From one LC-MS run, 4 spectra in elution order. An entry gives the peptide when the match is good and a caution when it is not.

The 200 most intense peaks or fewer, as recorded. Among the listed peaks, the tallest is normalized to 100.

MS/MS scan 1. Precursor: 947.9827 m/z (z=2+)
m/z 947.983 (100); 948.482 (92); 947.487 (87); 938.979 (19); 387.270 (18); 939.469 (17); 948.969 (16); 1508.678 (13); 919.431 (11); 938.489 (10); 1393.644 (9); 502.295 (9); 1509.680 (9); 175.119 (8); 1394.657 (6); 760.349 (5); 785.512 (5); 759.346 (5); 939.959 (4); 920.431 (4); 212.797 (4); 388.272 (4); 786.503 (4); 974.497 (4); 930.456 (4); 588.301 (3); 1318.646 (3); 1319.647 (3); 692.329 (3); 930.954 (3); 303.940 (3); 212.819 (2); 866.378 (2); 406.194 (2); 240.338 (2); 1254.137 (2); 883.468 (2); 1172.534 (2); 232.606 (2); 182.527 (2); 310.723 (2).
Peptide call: ELTYQTEEDRKN[+0.9840]VLR 0.60 / none of these 0.40
Peak annotations: 175.119 [y(1)]; 387.270 [y(3)]; 388.272 [y(3) isotope]; 502.295 [y(4)]; 786.503 [y(6)]; 883.468 [y(14)++]; 938.979 [precursor-H2O++]; 1393.644 [b(11)]; 1394.657 [b(11) isotope]; 1508.678 [b(12)]; 1509.680 [b(12) isotope]

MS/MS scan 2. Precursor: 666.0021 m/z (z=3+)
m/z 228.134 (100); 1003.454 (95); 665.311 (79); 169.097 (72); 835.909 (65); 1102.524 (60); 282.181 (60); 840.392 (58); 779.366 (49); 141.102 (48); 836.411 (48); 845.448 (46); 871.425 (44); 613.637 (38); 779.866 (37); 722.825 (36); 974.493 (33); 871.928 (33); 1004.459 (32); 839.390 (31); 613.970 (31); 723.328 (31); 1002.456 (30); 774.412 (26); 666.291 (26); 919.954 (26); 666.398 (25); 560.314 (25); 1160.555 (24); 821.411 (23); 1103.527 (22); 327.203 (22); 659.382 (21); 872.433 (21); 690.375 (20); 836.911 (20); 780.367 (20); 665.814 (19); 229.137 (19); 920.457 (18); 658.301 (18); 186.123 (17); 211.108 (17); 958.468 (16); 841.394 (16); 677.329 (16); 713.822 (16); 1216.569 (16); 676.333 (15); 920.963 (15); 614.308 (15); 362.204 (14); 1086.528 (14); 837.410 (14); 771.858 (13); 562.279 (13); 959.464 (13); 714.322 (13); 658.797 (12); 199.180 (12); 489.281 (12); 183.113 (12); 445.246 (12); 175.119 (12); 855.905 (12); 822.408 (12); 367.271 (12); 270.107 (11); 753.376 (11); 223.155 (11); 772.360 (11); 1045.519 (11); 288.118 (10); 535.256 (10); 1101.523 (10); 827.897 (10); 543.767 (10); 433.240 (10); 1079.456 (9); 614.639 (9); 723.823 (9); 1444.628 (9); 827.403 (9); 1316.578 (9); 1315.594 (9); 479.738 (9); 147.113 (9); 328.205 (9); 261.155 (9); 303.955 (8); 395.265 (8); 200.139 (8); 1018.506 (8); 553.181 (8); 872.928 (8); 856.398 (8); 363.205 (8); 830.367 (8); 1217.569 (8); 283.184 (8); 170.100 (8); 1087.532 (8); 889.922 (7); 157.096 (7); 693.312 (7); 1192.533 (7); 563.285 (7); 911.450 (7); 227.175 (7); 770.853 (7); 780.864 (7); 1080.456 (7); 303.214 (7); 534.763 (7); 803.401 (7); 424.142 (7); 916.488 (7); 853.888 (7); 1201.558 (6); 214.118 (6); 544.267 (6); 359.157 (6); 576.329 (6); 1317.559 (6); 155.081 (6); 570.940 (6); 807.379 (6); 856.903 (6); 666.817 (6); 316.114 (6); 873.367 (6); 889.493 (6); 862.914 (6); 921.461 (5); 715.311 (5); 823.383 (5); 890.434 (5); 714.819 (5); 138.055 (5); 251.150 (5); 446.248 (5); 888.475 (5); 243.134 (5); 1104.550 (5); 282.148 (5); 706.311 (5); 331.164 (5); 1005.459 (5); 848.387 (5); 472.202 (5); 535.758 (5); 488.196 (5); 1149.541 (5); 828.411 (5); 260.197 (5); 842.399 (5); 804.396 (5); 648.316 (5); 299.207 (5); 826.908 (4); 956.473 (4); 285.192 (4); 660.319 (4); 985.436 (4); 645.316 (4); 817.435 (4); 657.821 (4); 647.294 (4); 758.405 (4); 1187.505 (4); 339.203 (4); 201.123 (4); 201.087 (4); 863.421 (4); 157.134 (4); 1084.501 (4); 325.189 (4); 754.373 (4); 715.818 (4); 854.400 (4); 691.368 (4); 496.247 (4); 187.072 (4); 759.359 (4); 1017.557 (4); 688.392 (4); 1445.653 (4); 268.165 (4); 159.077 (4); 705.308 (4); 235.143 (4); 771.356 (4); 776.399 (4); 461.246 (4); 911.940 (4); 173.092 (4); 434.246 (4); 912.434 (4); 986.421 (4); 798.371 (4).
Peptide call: GVPALIENDQHMNC[+57.0215]IRK selected as M+1 0.99
Peak annotations: 147.113 [y(1)]; 157.096 [b(2)]; 200.139 [y(3)-NH3++]; 268.165 [internal VPA]; 282.181 [internal PAL]; 283.184 [internal PAL isotope]; 303.214 [y(2)]; 325.189 [b(4)]; 395.265 [internal PALI]; 472.202 [internal IEND]; 479.738 [y(7)++]; 535.256 [y(8)-NH3++]; 535.758 [y(8)-NH3++ isotope]; 543.767 [y(8)++]; 544.267 [internal NC[+57.0215]IR]; 576.329 [y(4)]; 613.637 [y(15)+++]; 613.970 [y(15)+++ isotope]; 614.308 [y(15)+++ 2nd isotope]; 614.639 [y(15)+++ 3rd isotope]; 658.301 [y(10)++]; 658.797 [y(10)++ isotope]; 690.375 [y(5)]; 713.822 [y(11)-H2O++]; 714.322 [y(11)-H2O++ isotope]; 714.819 [y(11)-H2O++ 2nd isotope]; 722.825 [y(11)++]; 723.328 [y(11)++ isotope]; 723.823 [y(11)++ 2nd isotope]; 770.853 [y(12)-NH3++]; 771.356 [y(12)-NH3++ isotope]; 779.366 [y(12)++]; 779.866 [y(12)++ isotope]; 780.367 [y(12)++ 2nd isotope]; 780.864 [y(12)++ 3rd isotope]; 821.411 [y(6)]; 822.408 [y(6) isotope]; 826.908 [y(13)-H2O++]; 827.403 [y(13)-NH3++]; 827.897 [y(13)-NH3++ isotope]; 835.909 [y(13)++]; 836.411 [y(13)++ isotope]; 836.911 [y(13)++ 2nd isotope]; 837.410 [y(13)++ 3rd isotope]; 862.914 [y(14)-NH3++]; 863.421 [y(14)-NH3++ isotope]; 871.425 [y(14)++]; 871.928 [y(14)++ isotope]; 872.433 [y(14)++ 2nd isotope]; 872.928 [y(14)++ 3rd isotope]; 919.954 [y(15)++]; 920.457 [y(15)++ isotope]; 920.963 [y(15)++ 2nd isotope]; 921.461 [y(15)++ 3rd isotope]; 958.468 [y(7)]; 959.464 [y(7) isotope]; 1086.528 [y(8)]; 1087.532 [y(8) isotope]; 1201.558 [y(9)]; 1315.594 [y(10)]; 1444.628 [y(11)]

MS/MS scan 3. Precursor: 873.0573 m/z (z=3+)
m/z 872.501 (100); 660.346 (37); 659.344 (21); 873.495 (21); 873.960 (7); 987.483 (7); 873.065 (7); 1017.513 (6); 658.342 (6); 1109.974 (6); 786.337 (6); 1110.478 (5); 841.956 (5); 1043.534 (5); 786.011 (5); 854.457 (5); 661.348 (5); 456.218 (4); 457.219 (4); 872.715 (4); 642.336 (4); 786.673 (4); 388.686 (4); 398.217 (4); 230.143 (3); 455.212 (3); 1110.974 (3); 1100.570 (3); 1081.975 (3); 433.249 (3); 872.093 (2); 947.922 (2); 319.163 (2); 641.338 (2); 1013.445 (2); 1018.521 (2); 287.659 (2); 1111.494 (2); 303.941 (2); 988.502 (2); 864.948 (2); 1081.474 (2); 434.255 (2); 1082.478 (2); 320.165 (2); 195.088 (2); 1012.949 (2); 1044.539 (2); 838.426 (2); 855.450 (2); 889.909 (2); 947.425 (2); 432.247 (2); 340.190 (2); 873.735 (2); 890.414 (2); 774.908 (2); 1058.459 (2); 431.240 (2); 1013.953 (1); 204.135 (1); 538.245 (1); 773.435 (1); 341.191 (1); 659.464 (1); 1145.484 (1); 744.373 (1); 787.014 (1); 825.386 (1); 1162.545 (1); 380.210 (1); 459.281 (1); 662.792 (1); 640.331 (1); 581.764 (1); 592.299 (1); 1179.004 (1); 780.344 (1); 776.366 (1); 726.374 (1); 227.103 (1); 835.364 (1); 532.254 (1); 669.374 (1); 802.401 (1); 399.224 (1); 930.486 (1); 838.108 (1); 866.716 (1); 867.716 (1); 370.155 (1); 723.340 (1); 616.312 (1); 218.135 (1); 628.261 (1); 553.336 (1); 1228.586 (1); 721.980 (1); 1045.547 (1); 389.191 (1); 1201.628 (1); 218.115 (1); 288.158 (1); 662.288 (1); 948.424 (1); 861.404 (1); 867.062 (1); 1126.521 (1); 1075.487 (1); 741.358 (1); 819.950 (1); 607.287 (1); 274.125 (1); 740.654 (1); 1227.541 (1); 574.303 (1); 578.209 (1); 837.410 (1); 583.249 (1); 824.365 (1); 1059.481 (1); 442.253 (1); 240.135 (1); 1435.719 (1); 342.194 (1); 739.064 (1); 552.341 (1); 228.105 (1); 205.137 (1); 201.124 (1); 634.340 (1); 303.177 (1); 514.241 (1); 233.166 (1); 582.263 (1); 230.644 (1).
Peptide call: LFHGHMDEC[+57.0215]LTISPSDSDDQRR selected as M+1 0.99
Peak annotations: 230.143 [y(3)++]; 230.644 [y(3)++ isotope]; 233.166 [a(2)]; 287.659 [y(4)++]; 288.158 [y(4)++ isotope]; 380.210 [b(3)-H2O]; 388.686 [y(6)++]; 389.191 [y(6)++ isotope]; 398.217 [b(3)]; 399.224 [b(3) isotope]; 442.253 [y(3)-NH3]; 459.281 [y(3)]; 538.245 [y(9)++]; 574.303 [y(4)]; 581.764 [y(10)++]; 582.263 [y(10)++ isotope]; 592.299 [b(5)]; 662.288 [b(11)-H2O++]; 662.792 [b(11)-H2O++ isotope]; 723.340 [b(6)]; 776.366 [y(6)]; 786.011 [y(20)+++]; 825.386 [y(14)++]; 866.716 [precursor-H2O+++]; 867.062 [precursor-NH3+++]; 889.909 [y(15)++]; 890.414 [y(15)++ isotope]; 947.425 [y(16)++]; 947.922 [y(16)++ isotope]; 948.424 [y(16)++ 2nd isotope]; 1012.949 [y(17)++]; 1013.445 [y(17)++ isotope]; 1013.953 [y(17)++ 2nd isotope]; 1058.459 [y(9)-NH3]; 1075.487 [y(9)]; 1081.474 [y(18)++]; 1081.975 [y(18)++ isotope]; 1082.478 [y(18)++ 2nd isotope]; 1109.974 [y(19)++]; 1110.478 [y(19)++ isotope]; 1110.974 [y(19)++ 2nd isotope]; 1145.484 [y(10)-NH3]

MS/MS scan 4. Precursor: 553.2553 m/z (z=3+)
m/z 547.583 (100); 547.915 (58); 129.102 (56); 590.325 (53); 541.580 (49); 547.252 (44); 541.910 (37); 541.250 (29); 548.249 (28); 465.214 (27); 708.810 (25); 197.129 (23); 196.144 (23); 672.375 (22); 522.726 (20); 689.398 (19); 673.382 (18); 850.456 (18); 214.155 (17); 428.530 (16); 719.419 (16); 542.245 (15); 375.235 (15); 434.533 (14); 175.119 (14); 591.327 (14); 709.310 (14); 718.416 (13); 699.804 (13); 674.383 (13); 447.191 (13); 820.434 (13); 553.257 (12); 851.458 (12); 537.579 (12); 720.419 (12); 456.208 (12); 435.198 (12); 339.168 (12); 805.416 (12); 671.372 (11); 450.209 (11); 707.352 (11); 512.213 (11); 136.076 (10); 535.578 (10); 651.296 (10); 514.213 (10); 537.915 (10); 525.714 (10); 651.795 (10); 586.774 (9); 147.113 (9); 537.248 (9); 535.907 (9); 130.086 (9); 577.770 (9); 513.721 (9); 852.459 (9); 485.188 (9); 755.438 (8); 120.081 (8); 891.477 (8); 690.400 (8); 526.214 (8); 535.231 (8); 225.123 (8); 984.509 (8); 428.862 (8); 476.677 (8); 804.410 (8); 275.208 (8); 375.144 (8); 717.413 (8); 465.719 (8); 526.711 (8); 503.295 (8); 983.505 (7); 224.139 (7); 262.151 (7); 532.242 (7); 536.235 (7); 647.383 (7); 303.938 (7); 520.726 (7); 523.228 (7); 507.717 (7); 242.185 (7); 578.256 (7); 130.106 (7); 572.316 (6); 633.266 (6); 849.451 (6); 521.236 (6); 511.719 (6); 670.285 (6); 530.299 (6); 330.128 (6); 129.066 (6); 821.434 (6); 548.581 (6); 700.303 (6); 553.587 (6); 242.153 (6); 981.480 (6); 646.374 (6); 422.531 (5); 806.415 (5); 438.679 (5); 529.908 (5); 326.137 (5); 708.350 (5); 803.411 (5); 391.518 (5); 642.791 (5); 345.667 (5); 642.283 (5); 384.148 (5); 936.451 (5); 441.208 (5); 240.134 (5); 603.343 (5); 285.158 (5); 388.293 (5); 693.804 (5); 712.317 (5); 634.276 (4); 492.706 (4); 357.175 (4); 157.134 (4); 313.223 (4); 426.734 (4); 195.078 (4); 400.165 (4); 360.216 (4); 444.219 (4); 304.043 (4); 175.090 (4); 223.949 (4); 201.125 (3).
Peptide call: QLDEKDAMVSQLSR and a calcium ion in place of two protons (+37.947 Da), position not fixed by the fragments 0.90
Peak annotations: 175.119 [y(1)]; 201.125 [internal LS]; 214.155 [a(2)]; 224.139 [b(2)-H2O]; 225.123 [b(2)-NH3]; 242.153 [b(2)]; 262.151 [y(2)]; 339.168 [b(3)-H2O]; 357.175 [b(3)]; 375.144 [b(6)-H2O++]; 375.235 [y(3)]; 384.148 [b(6)++]; 434.533 [y(11)+++]; 476.677 [b(8)-NH3++]; 485.188 [b(8)++]; 503.295 [y(4)]; 513.721 [y(9)-H2O++]; 514.213 [y(9)-NH3++]; 522.726 [y(9)++]; 523.228 [y(9)++ isotope]; 525.714 [b(9)-H2O++]; 526.214 [b(9)-H2O++ isotope]; 526.711 [b(9)-H2O++ 2nd isotope]; 547.252 [precursor-H2O+++]; 547.583 [precursor-NH3+++]; 547.915 [precursor-NH3+++ isotope]; 548.249 [precursor-NH3+++ 2nd isotope]; 548.581 [precursor-NH3+++ 3rd isotope]; 553.257 [precursor+++]; 553.587 [precursor+++ isotope]; 572.316 [y(5)-H2O]; 577.770 [y(10)-H2O++]; 578.256 [y(10)-NH3++]; 586.774 [y(10)++]; 590.325 [y(5)]; 591.327 [y(5) isotope]; 633.266 [b(11)-H2O++]; 642.283 [y(11)-H2O++]; 651.296 [y(11)++]; 651.795 [y(11)++ isotope]; 672.375 [y(6)-NH3]; 673.382 [y(6)-NH3 isotope]; 674.383 [y(6)-NH3 2nd isotope]; 689.398 [y(6)]; 690.400 [y(6) isotope]; 699.804 [y(12)-H2O++]; 700.303 [y(12)-H2O++ isotope]; 708.810 [y(12)++]; 709.310 [y(12)++ isotope]; 803.411 [y(7)-NH3]; 820.434 [y(7)]; 821.434 [y(7) isotope]; 891.477 [y(8)]

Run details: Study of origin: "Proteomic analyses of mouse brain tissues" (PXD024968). Origin (species): Mus musculus. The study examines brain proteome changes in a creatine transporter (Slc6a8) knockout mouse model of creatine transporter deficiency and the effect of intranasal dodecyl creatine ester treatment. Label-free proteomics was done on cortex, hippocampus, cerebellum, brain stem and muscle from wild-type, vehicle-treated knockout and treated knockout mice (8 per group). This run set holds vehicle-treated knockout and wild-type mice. Tissue proteins run briefly into an SDS-PAGE gel, single band excised, trypsin digested; label-free shotgun LC-MS/MS on a Q Exactive HF; Mascot search against mouse SwissProt. The enzyme used for digestion was trypsin. Spectra were acquired by HCD fragmentation; the instrument was Q Exactive HF.